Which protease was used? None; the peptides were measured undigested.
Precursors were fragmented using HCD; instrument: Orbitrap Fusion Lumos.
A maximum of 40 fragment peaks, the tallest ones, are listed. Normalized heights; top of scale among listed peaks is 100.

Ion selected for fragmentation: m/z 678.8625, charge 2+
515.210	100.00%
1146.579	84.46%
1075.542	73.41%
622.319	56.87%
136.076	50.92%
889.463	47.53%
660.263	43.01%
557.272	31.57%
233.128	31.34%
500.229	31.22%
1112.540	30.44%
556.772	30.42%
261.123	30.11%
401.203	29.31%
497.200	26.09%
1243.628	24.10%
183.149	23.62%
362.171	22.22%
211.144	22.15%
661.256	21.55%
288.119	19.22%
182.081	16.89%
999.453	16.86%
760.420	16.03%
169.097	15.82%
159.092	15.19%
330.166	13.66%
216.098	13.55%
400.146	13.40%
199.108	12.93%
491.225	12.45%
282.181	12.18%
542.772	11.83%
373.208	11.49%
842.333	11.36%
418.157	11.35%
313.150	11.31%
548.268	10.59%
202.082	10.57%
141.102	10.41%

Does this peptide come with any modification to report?
None.

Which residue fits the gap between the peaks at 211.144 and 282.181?
Difference 71.037, in line with alanine (A) (residue mass 71.037).

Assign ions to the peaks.
760.420: y6 | 889.463: y7 +E | 1075.542: y8 +W | 1146.579: y9 +A | 1243.628: y10 +P | 622.319: y10++ | 211.144: b2 +LP | 282.181: b3 +A | 1112.540: b9 | 556.772: b9++ | 183.149: a2 | 141.102: PA-CO internal | 169.097: PA internal | 159.092: immonium W | 557.272: b9++ M+1

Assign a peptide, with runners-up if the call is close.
{"LPAWEERETIL": "high"}

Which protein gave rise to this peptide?
Putative ATP-dependent RNA helicase DHX57 (DHX57, Q6P158), residues 544 to 554.

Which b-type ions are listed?
b2, b3 and b9.